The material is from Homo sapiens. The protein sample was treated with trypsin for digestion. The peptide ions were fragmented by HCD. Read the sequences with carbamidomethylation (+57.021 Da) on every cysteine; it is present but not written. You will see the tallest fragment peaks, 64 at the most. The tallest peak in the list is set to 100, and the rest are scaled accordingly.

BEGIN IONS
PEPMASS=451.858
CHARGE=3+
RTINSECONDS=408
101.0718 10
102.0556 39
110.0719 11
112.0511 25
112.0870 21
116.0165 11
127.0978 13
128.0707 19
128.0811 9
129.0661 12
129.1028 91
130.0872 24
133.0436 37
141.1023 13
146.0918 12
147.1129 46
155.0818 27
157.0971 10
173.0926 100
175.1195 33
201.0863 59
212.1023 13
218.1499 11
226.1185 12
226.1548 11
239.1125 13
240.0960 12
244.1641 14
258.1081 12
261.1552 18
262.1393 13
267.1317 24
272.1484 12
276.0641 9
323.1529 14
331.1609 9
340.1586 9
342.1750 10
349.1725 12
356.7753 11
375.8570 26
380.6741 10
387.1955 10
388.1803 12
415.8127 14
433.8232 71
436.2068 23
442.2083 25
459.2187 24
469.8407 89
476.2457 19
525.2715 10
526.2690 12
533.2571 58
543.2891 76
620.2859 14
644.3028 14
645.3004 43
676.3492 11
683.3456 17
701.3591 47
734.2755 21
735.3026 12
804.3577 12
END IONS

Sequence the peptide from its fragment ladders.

A precursor at m/z 451.858 with charge 3+ means a neutral mass of 1352.552 Da.

y fragments, read from the C-terminus, starting with one water and one proton (19.018):
y1 147.1129: +128.0951 = K
y2 262.1393: +115.0264 = D
y3 349.1725: +87.0332 = S
y4 436.2068: +87.0343 = S
y5 533.2571: +97.0503 = P
y6 620.2859: +87.0288 = S
Step from the final y ion to the whole peptide (MH+): 733.27 = an unread stretch

Stepping through the b ions from the N-terminus, beginning from a proton (1.007):
b(n) 331.1609: +330.1536 = an unread stretch
b(n) 388.1803: +57.0194 = G
b(n) 459.2187: +71.0384 = A
b(n) 734.2755: +275.0568 = a mass that would fit C(+57.02) + D

From these steps alone: [gap 330.1536]GA[gap 275.0568]SPSSDK.

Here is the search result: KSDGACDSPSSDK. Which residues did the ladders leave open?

Gap 330.1536 -> KSD (330.154)
Gap 275.0568 -> C(+57.02)D (275.058)
Calculated mass 1352.551 Da; observed 1352.552 Da.

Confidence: high
Explained peaks:
129.1028,y1-H2O
533.2571,y5
147.1129,y1
133.0436,imm. C(cam)
130.0872,y1-NH3
267.1317,y5 2+
459.2187,b5
436.2068,y4
734.2755,b7
620.2859,y6
262.1393,y2
388.1803,b4
349.1725,y3
331.1609,b3